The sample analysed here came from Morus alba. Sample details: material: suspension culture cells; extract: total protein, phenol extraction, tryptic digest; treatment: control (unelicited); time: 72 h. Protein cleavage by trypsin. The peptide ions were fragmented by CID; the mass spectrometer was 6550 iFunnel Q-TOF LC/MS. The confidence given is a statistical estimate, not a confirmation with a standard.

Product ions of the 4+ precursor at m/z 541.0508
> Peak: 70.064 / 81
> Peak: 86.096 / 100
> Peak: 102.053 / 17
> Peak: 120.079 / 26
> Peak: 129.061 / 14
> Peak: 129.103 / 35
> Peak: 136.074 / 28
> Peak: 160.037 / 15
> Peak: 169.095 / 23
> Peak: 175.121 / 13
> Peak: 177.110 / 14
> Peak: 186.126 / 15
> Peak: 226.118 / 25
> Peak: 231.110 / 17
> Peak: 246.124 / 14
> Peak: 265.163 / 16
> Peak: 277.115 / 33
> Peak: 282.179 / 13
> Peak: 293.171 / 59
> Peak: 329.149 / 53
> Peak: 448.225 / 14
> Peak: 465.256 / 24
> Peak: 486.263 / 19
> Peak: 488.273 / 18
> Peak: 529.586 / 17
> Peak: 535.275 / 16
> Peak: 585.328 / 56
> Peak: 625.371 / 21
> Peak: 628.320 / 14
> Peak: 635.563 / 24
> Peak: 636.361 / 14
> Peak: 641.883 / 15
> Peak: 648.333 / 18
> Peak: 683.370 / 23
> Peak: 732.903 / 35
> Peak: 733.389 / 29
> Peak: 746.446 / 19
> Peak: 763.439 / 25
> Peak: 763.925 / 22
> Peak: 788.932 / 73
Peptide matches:
1) GKPQPQFEQVRPALPALER (90%)
Molecular formula: C97H157N29O27 | Precursor mass error: -2.9 ppm | Matched intensity: 51% | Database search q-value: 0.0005 | Precursor neutral mass: 2160.174 Da | Order taken from the database: G1-K2, P3-Q6, F7-E8, Q9-L14, P15-E18
Fragment annotation: immonium P (70.06), immonium L/I (86.10), immonium F (120.08), b2-NH3 (169.10), y1 (175.12), b2 (186.13), int. PQ (226.12), b3-H2O (265.16), int. PAL (282.18), y5 2+ (293.17), b8-NH3 2+ (448.23), y5 (585.33), y11 2+ (625.37), y13 2+ (763.44), b14 2+ (788.93)